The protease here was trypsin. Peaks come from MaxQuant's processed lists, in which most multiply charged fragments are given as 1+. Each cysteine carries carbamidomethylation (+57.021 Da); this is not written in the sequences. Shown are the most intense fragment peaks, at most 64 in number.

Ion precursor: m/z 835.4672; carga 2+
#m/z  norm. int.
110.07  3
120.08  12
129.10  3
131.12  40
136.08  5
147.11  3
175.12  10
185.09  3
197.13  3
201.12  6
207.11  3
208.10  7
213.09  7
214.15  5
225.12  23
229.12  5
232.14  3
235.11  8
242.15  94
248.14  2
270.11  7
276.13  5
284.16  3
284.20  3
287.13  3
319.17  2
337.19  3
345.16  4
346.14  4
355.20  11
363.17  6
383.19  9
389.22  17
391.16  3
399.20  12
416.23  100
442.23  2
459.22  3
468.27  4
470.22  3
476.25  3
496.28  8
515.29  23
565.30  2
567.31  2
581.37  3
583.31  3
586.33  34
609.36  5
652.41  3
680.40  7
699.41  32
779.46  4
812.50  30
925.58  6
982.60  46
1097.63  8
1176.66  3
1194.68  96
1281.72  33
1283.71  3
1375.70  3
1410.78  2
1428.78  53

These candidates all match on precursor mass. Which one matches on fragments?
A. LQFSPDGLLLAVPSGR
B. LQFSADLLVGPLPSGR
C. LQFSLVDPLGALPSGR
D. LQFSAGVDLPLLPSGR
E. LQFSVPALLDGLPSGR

A, sequence LQFSPDGLLLAVPSGR.

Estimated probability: 0.99
Fragment annotation: 120.08 -> imm F; 175.12 -> y1; 185.09 -> SP internal; 197.13 -> VP internal; 207.11 -> FS-CO internal; 213.09 -> PD internal; 214.15 -> a2; 225.12 -> b2-NH3; 232.14 -> y2; 235.11 -> FS internal; 242.15 -> b2; 248.14 -> QF-CO internal; 270.11 -> PDG internal; 276.13 -> QF internal; 284.16 -> VPS internal; 284.20 -> GLL internal; 319.17 -> y3; 345.16 -> QFS-H2O internal; 355.20 -> AVPS internal; 363.17 -> QFS internal; 383.19 -> PDGL internal; 389.22 -> b3; 399.20 -> y4-NH3; 416.23 -> y4; 459.22 -> b4-NH3; 476.25 -> b4; 496.28 -> PDGLL internal; 515.29 -> y5; 586.33 -> y6; 609.36 -> PDGLLL internal; 699.41 -> y7; 812.50 -> y8; 925.58 -> y9; 982.60 -> y10; 1097.63 -> y11; 1176.66 -> y12-H2O; 1194.68 -> y12; 1281.72 -> y13; 1410.78 -> y14-H2O; 1428.78 -> y14